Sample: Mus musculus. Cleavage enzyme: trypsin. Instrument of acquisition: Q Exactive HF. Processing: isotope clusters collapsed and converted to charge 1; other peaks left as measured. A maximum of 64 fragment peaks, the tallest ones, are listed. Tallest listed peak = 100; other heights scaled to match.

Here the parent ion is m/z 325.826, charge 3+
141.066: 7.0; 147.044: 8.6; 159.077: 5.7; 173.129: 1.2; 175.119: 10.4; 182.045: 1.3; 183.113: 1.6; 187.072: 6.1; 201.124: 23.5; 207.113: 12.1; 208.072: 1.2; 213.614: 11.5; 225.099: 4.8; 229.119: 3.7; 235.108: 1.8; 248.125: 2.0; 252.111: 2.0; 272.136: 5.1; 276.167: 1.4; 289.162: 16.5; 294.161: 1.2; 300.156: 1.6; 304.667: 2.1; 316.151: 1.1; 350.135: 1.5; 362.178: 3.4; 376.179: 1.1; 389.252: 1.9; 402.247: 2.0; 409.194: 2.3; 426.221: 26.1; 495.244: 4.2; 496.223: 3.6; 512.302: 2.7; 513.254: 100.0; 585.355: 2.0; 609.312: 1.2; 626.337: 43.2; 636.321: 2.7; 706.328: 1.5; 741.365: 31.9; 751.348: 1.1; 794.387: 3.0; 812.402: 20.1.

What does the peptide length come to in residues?
8 amino acid residues.

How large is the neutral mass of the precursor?
The calculation (m/z − 1.00728) × 3 returns 974.456 Da.

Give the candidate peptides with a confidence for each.
1. YADLSHNR [99%]

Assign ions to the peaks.
internal AD-CO (159.077), internal LS-CO (173.129), y1 (175.119), internal LS-H2O (183.113), internal AD (187.072), internal LS (201.124), a2 (207.113), y3++ (213.614), internal SH (225.099), internal DL (229.119), b2 (235.108), y4-H2O++ (248.125), internal HN (252.111), y2-NH3 (272.136), y2 (289.162), internal ADL (300.156), y5-H2O++ (304.667), internal DLS (316.151), b3 (350.135), y6-H2O++ (362.178), y3-NH3 (409.194), y3 (426.221), y4-H2O (495.244), y4-NH3 (496.223), y4 (513.254), y5-NH3 (609.312), y5 (626.337), y6 (741.365), y7-H2O (794.387), y7 (812.402)

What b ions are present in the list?
b2 and b3.